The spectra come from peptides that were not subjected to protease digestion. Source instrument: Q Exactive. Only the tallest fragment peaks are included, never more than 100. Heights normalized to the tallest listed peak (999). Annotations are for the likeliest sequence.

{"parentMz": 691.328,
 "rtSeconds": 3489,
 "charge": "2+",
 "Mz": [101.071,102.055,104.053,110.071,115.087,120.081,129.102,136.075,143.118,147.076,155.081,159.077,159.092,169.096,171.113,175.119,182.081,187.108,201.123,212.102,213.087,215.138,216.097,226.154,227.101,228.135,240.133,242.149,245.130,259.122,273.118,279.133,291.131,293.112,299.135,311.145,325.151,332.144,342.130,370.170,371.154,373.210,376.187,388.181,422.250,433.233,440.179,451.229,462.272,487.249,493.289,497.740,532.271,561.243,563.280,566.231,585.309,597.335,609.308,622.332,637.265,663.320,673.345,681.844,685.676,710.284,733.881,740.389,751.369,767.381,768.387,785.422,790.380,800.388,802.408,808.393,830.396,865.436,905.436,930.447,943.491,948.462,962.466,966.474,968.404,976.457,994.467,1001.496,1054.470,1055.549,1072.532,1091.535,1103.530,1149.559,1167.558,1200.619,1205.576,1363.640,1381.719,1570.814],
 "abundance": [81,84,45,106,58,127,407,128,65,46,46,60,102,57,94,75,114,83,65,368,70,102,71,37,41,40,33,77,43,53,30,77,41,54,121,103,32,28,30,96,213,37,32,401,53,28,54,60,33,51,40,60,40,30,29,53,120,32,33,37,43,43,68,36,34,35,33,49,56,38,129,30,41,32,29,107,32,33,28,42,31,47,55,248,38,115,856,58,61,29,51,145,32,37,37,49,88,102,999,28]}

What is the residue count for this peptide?
13 residues in total.

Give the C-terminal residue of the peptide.
A, that is, alanine.

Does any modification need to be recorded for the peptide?
None to report.

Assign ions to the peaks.
291.131 = y3 +NSA | 388.181 = y4 +P | 422.250 = b4 | 493.289 = b5 +A | 622.332 = b6 +E | 751.369 = b7 +E | 376.187 = b7 2+ | 808.393 = b8 +G | 994.467 = b9 +W | 497.740 = b9 2+ | 1091.535 = b10 +P | 1205.576 = b11 +N | 159.077 = y2-H2O | 273.118 = y3-H2O | 370.170 = y4-H2O | 371.154 = y4-NH3 | 169.096 = b2-NH3 | 790.380 = b8-H2O | 976.457 = b9-H2O | 966.474 = a9 | 299.135 = int PNS | 102.055 = E immonium | 110.071 = H immonium | 159.092 = W immonium

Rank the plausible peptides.
KGVHAEEGWPNSA
Confidence: 0.99

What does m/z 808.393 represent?
m/z 808.393: b8, the first 8 residues (KGVHAEEG), charge 1+.